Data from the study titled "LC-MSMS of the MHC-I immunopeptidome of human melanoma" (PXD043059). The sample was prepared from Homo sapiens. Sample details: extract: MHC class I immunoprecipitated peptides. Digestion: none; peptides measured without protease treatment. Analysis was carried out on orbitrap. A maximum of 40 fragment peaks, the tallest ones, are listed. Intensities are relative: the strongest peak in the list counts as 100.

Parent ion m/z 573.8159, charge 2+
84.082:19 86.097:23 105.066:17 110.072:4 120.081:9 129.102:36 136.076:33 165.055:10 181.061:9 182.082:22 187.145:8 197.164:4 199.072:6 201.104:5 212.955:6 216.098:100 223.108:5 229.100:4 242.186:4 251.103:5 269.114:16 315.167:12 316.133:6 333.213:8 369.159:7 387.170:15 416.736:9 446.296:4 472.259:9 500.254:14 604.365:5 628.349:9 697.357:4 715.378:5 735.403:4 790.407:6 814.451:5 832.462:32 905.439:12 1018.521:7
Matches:
  SQVPMSALKSV (very strong)
Modifications: none
Precursor mass error: +5.1 ppm
Intensity explained: 55%
Backbone bonds with an ion: 6 of 10
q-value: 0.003
From protein: FMR1-interacting protein NUFIP2 (NUFIP2, Q7Z417)
Taxon: Homo sapiens
Residues whose order the peaks leave open: S1-Q2, S6-A7, K9-V11
Identified fragments: 333.213 = y3, 446.296 = y4, 604.365 = y6, 735.403 = y7, 832.462 = y8, 416.736 = y8^2, 216.098 = b2, 315.167 = b3, 814.451 = y8-H2O, 199.072 = b2-NH3, 201.104 = PM-CO internal, 229.100 = PM internal, 242.186 = LK internal, 316.133 = PMS internal, 387.170 = PMSA internal, 500.254 = PMSAL internal, 628.349 = PMSALK internal, 84.082 = immonium K-NH3, 86.097 = immonium L/I